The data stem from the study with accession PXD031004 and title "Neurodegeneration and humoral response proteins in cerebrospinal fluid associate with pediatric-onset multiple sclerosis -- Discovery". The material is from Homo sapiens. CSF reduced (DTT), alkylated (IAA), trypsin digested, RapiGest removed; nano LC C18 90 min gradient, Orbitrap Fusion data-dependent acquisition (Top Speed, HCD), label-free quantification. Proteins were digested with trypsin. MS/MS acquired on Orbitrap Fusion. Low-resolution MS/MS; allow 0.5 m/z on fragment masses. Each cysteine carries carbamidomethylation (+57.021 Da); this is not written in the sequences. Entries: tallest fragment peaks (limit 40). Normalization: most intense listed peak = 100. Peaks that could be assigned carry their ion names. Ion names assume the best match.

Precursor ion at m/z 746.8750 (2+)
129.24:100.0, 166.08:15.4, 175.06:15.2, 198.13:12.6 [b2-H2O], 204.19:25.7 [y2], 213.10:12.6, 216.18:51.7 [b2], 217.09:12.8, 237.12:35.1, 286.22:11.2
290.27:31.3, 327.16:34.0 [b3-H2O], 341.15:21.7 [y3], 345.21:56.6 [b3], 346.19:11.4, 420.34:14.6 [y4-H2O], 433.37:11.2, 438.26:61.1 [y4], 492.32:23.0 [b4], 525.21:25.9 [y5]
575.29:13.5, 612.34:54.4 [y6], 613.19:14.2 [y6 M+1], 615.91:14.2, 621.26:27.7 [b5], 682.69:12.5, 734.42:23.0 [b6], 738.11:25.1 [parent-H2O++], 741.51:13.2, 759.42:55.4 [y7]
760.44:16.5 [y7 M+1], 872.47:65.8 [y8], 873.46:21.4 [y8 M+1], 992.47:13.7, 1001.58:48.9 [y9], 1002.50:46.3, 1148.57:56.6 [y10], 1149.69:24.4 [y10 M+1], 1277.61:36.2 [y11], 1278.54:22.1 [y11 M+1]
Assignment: SKEFQ[Deamidated]LFSSPHGK
Confidence in the match: near certain
Modified residues: deamidation on Q5 | Chemical formula: C68H101N17O21 | Precursor error: -0.2 ppm | Share of listed intensity explained: 69% | Backbone bonds with an ion: 10 of 12 | Protein's organism: Homo sapiens | Observed mass: 1491.735 Da | Stretches of unproven order: S1-K2, G12-K13